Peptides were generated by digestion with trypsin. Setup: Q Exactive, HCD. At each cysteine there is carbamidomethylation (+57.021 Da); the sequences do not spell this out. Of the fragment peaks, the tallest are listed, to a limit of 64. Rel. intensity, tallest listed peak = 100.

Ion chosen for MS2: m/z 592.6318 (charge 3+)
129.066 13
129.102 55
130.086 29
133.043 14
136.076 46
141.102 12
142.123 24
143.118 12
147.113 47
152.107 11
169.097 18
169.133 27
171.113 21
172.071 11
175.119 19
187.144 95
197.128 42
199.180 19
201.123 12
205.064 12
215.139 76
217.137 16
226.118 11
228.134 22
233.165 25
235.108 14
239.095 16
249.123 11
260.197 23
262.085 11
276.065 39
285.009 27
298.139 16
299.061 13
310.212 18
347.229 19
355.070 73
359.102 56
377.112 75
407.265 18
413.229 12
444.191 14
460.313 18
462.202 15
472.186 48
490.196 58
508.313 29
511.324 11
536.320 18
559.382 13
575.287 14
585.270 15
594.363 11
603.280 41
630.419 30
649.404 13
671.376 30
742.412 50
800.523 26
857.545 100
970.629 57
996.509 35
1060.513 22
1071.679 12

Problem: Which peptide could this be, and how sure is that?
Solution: CDTLIIGGGM[Oxidation]AYTFLK 99%

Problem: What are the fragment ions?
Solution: y1-H2O 129.102, y1-NH3 130.086, a1 133.043, imm. Y 136.076, y1 147.113, internal GGG 172.071, internal IGG 228.134, y2 260.197, internal GGM[Oxidation] 262.085, b2 276.065, b3-H2O 359.102, b3 377.112, y3 407.265, a4 462.202, b4-H2O 472.186, b4 490.196, y4 508.313, a5 575.287, b5-H2O 585.270, b5 603.280, y5 671.376, y6 742.412, y10-CH4SO 996.509, y10 1060.513
Further peaks fit a co-eluting peptide: LTLGGLAVLTVK, charge 2, m/z 592.89; its peaks: b2 215.139, y3 347.229, y4 460.313, y5 559.382, y6 630.419, y8 800.523, y9 857.545, y10 970.629, y11 1071.679